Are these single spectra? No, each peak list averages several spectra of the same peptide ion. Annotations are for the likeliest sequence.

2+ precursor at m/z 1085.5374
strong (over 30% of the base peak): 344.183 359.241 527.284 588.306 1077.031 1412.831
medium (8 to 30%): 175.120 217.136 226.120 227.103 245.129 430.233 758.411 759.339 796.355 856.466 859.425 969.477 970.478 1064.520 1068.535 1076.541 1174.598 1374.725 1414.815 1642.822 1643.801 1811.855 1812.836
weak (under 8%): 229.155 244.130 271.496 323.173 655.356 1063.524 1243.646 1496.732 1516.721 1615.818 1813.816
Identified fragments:
  175.120 y1+
  359.241 y3+
  655.356 b5+
  1174.598 b9+
  1811.855 b15+
  1516.721 b13-NH3+
  1076.541 precursor-H2O++
  1077.031 precursor-NH3++
  1812.836 b15+ isotope
  1813.816 b15+ 2nd isotope
Candidate sequences:
1. RLQQESWFVGTSNYDLAR | 0.60

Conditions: The analysed material came from Escherichia coli. Fragmented by HCD.